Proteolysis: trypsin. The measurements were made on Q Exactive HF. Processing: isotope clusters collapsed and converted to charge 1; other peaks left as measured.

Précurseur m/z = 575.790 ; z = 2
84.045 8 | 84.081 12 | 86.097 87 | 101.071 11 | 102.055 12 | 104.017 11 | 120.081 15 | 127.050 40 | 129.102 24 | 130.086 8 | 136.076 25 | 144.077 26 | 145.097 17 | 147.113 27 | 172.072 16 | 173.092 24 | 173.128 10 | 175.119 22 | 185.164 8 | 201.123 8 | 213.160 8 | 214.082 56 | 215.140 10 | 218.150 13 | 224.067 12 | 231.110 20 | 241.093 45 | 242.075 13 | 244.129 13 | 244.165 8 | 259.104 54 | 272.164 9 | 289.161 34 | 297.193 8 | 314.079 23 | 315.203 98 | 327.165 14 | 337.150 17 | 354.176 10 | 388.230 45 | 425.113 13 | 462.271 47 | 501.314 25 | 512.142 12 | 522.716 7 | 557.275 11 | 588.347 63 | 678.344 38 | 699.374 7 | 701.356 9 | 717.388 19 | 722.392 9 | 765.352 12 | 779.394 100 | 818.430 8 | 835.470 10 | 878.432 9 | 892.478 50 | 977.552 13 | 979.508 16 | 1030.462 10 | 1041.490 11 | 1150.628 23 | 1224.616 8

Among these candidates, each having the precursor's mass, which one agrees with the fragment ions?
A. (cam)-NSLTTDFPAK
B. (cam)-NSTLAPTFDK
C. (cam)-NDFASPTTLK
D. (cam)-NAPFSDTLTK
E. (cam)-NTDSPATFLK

(cam)-NSLTTDFPAK, choice A. Compare the matched b and y ions: 10 for A, 6 for B, 3 for C, 4 for D and 3 for E.

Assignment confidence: 90%
Labelled peaks: 147.113 (y1), 218.150 (y2), 315.203 (y3), 462.271 (y4), 678.344 (y6), 779.394 (y7), 892.478 (y8), 979.508 (y9), 172.072 (b1), 259.104 (b2), 129.102 (y1-18), 130.086 (y1-17), 201.123 (y2-17), 297.193 (y3-18), 241.093 (b2-18), 242.075 (b2-17), 354.176 (b3-18), 144.077 (a1), 231.110 (a2), 215.140 (int LT), 84.081 (imm K-17), 86.097 (imm L/I), 120.081 (imm F)